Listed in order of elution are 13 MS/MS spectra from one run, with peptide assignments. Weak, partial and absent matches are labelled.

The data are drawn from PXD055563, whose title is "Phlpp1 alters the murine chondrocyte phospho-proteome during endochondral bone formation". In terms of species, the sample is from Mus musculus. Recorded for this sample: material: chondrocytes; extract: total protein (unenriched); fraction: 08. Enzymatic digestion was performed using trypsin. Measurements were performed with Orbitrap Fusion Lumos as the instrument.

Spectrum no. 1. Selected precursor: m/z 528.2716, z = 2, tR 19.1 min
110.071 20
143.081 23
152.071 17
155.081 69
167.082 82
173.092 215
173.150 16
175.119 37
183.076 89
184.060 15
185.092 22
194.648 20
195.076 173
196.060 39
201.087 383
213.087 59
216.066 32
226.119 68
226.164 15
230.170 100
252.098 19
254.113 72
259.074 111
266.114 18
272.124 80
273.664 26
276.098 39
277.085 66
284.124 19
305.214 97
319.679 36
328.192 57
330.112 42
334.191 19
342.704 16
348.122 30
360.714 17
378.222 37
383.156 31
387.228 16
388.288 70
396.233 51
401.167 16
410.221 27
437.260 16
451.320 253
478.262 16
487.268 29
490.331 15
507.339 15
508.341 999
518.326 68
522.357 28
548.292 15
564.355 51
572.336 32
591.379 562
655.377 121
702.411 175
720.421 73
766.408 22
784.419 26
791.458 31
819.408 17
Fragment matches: 143.081 is internal-AA, 173.092 is a2, 183.076 is b2-H2O, 201.087 is b2, 254.113 is b3-H2O, 259.074 is internal-EM[+15.9949]-H2O, 272.124 is b3, 277.085 is internal-EM[+15.9949], 305.214 is whole tag, 330.112 is internal-AEM[+15.9949]-H2O, 348.122 is internal-AEM[+15.9949], 383.156 is b4-H2O, 401.167 is b4, 451.320 is y1, 490.331 is y2-H2O, 508.341 is y2, 591.379 is y3-CH4SO, 655.377 is y3, 720.421 is y4-CH4SO, 766.408 is y4-H2O, 784.419 is y4, 791.458 is y5-CH4SO
Candidate: EAAEM[+15.9949]GK[+304.2071]
ID confidence: 99%
Formula: C37[13C]7H75N9[15N]2O16S
Matched intensity: 66%

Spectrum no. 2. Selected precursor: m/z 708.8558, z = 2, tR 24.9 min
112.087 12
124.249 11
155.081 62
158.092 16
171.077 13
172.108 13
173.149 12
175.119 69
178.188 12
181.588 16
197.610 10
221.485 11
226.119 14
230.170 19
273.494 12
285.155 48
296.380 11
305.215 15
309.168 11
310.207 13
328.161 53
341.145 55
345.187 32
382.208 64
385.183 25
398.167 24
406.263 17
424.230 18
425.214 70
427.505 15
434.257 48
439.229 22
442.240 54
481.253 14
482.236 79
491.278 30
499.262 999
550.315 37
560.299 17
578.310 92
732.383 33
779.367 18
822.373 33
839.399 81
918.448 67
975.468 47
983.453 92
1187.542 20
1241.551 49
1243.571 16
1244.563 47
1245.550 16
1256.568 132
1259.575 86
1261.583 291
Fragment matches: 112.087 is Imm-R-NH3, 155.081 is internal-PG, 158.092 is y1-NH3, 171.077 is internal-P[+15.9949]G, 175.119 is y1, 226.119 is internal-PGA, 305.215 is whole tag, 328.161 is y3-NH3, 341.145 is internal-PGAD, 345.187 is y3, 398.167 is internal-PGADG, 406.263 is a1, 424.230 is y4-H2O, 425.214 is y4-NH3, 434.257 is b1, 442.240 is y4, 482.236 is y5-NH3, 491.278 is b2, 499.262 is y5, 550.315 is a3, 560.299 is b3-H2O, 578.310 is b3, 732.383 is b5, 822.373 is y9-NH3, 839.399 is y9, 918.448 is b7, 975.468 is b8, 983.453 is y11
Candidate: [+304.2071]-EGSPGADGPP[+15.9949]GR
ID confidence: 75%

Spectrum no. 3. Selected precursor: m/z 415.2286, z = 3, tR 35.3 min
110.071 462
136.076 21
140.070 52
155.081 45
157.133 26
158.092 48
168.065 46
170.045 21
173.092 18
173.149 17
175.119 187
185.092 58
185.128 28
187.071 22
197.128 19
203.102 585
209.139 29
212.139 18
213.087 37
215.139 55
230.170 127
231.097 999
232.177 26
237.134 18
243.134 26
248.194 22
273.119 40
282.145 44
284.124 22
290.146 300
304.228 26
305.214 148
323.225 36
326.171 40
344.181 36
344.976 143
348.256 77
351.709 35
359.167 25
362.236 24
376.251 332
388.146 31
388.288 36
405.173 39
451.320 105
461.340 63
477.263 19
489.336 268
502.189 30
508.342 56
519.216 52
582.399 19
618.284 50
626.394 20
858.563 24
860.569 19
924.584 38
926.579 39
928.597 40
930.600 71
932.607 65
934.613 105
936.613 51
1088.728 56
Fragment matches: 110.071 is Imm-H, 158.092 is y1-NH3, 175.119 is y1, 273.119 is y2-NH3, 290.146 is y2, 305.214 is whole tag, 348.256 is a1, 376.251 is b1, 388.146 is y3-NH3, 405.173 is y3, 461.340 is a2, 489.336 is b2, 502.189 is y4-NH3, 519.216 is y4, 618.284 is y5, 626.394 is b3
Candidate: [+304.2071]-ALHVNN[+0.9840]DR
ID confidence: 99%
Formula: C46[13C]7H87N15[15N]2O17
Matched intensity: 38%

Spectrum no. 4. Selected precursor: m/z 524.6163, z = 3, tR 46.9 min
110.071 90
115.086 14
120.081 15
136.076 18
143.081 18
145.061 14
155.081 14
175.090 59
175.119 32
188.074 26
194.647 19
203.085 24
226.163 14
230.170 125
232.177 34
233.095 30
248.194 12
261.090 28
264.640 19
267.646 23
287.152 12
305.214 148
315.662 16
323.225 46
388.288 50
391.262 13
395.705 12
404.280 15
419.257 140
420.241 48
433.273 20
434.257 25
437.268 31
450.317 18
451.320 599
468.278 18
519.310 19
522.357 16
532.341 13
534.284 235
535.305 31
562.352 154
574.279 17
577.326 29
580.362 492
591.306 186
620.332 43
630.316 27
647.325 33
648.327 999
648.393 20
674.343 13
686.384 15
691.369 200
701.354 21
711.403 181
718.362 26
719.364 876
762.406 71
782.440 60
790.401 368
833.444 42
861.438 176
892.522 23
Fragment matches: 115.086 is internal-AA-CO, 143.081 is internal-AA, 175.090 is internal-AM-CO, 203.085 is internal-AM, 226.163 is y1 2+, 233.095 is internal-ME-CO, 261.090 is internal-ME, 305.214 is whole tag, 391.262 is a1, 419.257 is b1, 451.320 is y1, 534.284 is b2, 562.352 is y2-H2O, 574.279 is b3-NH3, 580.362 is y2, 591.306 is b3, 620.332 is a4, 630.316 is b4-H2O, 648.327 is b4, 691.369 is a5, 701.354 is b5-H2O, 711.403 is y3, 719.364 is b5, 762.406 is a6, 782.440 is y4, 790.401 is b6, 833.444 is a7, 861.438 is b7
Candidate: [+304.2071]-NN[+0.9840]GGAAAMEK[+304.2071]
ID confidence: 80%
Runners-up: [+304.2071]-N[+0.9840]NGGAAAMEK[+304.2071] (20%)

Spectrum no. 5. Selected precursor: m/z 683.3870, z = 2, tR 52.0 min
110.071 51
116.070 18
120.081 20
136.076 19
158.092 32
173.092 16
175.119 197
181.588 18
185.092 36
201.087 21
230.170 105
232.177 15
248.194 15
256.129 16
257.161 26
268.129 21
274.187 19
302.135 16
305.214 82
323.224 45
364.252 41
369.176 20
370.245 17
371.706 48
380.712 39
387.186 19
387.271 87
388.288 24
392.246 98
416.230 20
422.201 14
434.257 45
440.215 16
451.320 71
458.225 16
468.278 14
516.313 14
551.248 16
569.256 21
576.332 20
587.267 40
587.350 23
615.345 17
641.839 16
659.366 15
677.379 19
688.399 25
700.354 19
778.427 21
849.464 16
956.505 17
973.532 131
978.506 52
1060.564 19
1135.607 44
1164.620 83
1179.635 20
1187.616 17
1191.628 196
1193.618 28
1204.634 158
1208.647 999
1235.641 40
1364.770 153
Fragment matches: 158.092 is y1-NH3, 175.119 is y1, 257.161 is y2-NH3, 274.187 is y2, 302.135 is internal-TAE, 305.214 is whole tag, 364.252 is a1, 370.245 is y3-NH3, 387.186 is internal-PSTT, 387.271 is y3, 392.246 is b1, 458.225 is internal-PSTTA, 516.313 is y4, 576.332 is b3, 587.267 is internal-PSTTAE, 587.350 is y5, 659.366 is b4-H2O, 677.379 is b4, 688.399 is y6, 778.427 is b5, 849.464 is b6, 956.505 is y9-NH3, 973.532 is y9, 978.506 is b7, 1364.770 is precursor
Candidate: [+304.2071]-SPSTTAELVR isolated at M+1
ID confidence: 90%
Formula: C52[13C]7H102N14[15N]2O20
Matched intensity: 33%

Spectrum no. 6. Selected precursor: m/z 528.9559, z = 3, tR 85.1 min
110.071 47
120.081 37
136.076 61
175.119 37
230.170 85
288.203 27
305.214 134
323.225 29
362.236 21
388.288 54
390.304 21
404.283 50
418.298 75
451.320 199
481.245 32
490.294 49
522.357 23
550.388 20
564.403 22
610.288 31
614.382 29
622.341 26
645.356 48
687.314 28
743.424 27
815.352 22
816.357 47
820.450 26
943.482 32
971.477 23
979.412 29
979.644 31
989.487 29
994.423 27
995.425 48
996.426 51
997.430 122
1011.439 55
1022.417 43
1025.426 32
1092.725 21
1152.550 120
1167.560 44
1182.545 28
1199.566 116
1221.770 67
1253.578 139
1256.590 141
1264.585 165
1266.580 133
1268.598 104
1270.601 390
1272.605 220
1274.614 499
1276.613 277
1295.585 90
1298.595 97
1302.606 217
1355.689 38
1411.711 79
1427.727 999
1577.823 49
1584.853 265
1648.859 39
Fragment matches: 136.076 is Imm-Y, 305.214 is whole tag, 390.304 is a1, 418.298 is b1, 451.320 is y1, 614.382 is y2, 820.450 is b4, 943.482 is a5, 971.477 is b5, 1167.560 is y6, 1584.853 is precursor
Candidate: [+304.2071]-ISWEEYK[+304.2071] + a sodium ion in place of a proton (+21.982 Da) (site open)
ID confidence: 40%

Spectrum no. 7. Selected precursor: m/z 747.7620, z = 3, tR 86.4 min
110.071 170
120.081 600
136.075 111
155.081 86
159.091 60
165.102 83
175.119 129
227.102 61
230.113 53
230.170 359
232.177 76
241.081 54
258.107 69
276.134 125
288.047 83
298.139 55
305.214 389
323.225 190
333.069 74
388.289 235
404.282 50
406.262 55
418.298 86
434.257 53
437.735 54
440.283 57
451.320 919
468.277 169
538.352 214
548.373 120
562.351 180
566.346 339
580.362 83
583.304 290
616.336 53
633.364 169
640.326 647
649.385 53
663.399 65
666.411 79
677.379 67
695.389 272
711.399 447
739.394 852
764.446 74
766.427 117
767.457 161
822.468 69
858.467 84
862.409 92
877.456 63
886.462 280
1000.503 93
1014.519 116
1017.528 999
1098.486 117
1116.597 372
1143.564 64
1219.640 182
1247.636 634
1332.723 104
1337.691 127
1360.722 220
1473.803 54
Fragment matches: 305.214 is whole tag, 451.320 is y1, 538.352 is y2, 616.336 is b3-NH3, 633.364 is b3, 649.385 is y3-NH3, 666.411 is y3, 767.457 is y4, 886.462 is b14-H2O 2+, 1000.503 is b7-NH3, 1017.528 is b7, 1116.597 is b8, 1219.640 is a9, 1247.636 is b9, 1332.723 is a10, 1360.722 is b10, 1473.803 is b11
Candidate: [+304.2071]-GRDPTADVMLLTQSK[+304.2071] isolated at M+1
ID confidence: 90%
Formula: C84[13C]14H168N22[15N]4O30S
Matched intensity: 40%

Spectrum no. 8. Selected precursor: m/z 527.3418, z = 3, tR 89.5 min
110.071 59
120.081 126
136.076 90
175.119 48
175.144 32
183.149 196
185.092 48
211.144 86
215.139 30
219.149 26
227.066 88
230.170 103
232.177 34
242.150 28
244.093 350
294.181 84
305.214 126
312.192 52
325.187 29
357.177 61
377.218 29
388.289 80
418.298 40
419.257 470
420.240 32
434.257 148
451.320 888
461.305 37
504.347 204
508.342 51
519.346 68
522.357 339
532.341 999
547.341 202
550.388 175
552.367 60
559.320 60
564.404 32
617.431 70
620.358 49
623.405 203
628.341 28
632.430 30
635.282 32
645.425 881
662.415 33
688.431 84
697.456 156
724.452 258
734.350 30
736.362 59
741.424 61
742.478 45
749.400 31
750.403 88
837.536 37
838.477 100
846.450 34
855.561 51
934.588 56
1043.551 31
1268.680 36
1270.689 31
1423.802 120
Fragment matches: 183.149 is internal-LP-CO, 211.144 is internal-LP, 215.139 is internal-IT, 294.181 is internal-PIT-H2O, 305.214 is whole tag, 312.192 is internal-PIT, 419.257 is b1, 451.320 is y1, 504.347 is a2, 522.357 is y2, 532.341 is b2, 617.431 is a3, 623.405 is y3, 645.425 is b3, 724.452 is y4, 742.478 is b4, 837.536 is y5, 855.561 is b5, 934.588 is y6
Candidate: [+304.2071]-NILPITTAK[+304.2071] isolated at M+1
ID confidence: 99%
Formula: C60[13C]14H129N13[15N]4O19
Matched intensity: 62%

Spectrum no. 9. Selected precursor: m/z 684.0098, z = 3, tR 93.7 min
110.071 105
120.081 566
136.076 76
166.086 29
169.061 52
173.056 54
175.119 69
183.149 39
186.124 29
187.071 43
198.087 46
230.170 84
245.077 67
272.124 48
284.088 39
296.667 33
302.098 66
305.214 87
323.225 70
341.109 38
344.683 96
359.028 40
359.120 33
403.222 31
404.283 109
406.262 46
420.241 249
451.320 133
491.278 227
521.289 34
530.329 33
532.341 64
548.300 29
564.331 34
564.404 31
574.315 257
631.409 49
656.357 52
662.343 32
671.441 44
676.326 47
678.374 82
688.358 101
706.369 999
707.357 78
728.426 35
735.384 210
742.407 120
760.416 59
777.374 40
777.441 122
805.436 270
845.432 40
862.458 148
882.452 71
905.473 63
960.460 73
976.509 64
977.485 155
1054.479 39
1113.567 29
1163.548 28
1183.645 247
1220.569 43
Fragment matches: 120.081 is Imm-F, 136.076 is Imm-Y, 175.119 is y1, 305.214 is whole tag, 420.241 is b1, 521.289 is b2, 676.326 is y6, 735.384 is b4, 777.374 is y7, 882.452 is b5, 1054.479 is y9
Candidate: [+304.2071]-DTVDFLNYTATAEER isolated at M+1
ID confidence: 90%
Formula: C83[13C]7H138N20[15N]2O32
Matched intensity: 23%

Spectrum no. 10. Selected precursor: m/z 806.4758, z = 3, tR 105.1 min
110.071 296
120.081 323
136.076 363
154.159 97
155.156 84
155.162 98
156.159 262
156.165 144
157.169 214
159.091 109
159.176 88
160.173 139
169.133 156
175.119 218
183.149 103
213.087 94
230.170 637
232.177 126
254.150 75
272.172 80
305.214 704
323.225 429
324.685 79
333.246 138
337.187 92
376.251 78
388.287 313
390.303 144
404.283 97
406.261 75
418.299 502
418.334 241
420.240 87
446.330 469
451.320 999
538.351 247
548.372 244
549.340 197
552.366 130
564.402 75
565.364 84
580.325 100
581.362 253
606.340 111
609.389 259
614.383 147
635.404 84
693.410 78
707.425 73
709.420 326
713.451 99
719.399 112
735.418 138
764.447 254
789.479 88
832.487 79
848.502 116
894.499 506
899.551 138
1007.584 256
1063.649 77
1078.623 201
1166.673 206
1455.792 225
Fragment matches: 136.076 is Imm-Y, 254.150 is internal-PVG, 305.214 is whole tag, 390.303 is a1, 418.299 is b1, 451.320 is y1, 538.351 is y2, 581.362 is b2, 609.389 is y3, 709.420 is b3, 894.499 is b5, 1007.584 is b6, 1078.623 is b7
Candidate: [+304.2071]-IYQGQLAYLPVGTVASK[+304.2071] isolated at M+1
ID confidence: 99%
Formula: C100[13C]14H184N22[15N]4O30
Matched intensity: 37%

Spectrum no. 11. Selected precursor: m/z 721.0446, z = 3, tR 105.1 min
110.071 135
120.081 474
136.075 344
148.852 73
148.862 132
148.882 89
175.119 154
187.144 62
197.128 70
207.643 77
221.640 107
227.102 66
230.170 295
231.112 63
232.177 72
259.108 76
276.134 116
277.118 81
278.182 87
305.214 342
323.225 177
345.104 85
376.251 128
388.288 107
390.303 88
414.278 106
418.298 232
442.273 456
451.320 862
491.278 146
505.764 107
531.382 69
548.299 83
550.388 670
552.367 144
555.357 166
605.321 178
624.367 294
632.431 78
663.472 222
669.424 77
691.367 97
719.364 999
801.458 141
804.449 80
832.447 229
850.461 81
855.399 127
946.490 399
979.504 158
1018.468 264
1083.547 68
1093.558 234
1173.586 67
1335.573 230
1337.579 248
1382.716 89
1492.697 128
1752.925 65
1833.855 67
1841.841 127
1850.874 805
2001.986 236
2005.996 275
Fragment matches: 120.081 is Imm-F, 136.075 is Imm-Y, 305.214 is whole tag, 390.303 is a1, 418.298 is b1, 451.320 is y1, 669.424 is y3, 1173.586 is b8, 1492.697 is b11
Candidate: [+304.2071]-LANQAADYFGDAFK[+304.2071] with a sodium ion in place of a proton (+21.982 Da); the site is not settled
ID confidence: 25%

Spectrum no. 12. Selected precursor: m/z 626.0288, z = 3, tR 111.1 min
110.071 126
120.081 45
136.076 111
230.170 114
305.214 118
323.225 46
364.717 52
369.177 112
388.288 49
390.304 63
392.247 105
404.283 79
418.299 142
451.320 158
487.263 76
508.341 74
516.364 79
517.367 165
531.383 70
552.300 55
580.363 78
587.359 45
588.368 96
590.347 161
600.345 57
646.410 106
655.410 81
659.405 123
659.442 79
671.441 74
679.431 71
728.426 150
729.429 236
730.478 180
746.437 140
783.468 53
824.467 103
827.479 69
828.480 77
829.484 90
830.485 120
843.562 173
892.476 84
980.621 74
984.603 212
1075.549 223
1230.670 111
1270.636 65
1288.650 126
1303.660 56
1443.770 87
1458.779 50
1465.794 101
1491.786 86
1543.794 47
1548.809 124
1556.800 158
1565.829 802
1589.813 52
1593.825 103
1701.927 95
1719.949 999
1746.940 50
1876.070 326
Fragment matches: no ion series assigned
Candidate: unknown

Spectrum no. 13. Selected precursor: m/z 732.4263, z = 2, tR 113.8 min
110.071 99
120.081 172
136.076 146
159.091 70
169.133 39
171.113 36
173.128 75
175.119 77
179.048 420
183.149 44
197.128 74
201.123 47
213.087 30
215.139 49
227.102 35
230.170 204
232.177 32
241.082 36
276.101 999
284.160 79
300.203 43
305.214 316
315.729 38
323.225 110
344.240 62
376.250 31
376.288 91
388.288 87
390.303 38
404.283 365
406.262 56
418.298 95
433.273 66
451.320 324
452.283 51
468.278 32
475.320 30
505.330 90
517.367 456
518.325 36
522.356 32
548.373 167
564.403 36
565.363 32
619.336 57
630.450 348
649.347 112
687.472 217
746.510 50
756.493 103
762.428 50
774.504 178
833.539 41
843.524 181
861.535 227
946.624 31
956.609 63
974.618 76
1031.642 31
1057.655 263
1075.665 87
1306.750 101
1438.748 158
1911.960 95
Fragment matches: 171.113 is internal-LG, 173.128 is internal-SL-CO, 179.048 is y1, 197.128 is internal-LT-H2O, 201.123 is internal-SL, 215.139 is internal-LT, 276.101 is y2, 305.214 is whole tag, 376.288 is a1, 404.283 is b1, 517.367 is b2, 630.450 is b3, 687.472 is b4, 746.510 is a5, 756.493 is b5-H2O, 774.504 is b5, 833.539 is a6, 843.524 is b6-H2O, 861.535 is b6, 946.624 is a7, 956.609 is b7-H2O, 974.618 is b7, 1057.655 is b8-H2O, 1075.665 is b8
Candidate: [+304.2071]-VLLGSSLTIPC[+57.0215]
ID confidence: 99%
Formula: C59[13C]7H115N13[15N]2O19S
Matched intensity: 61%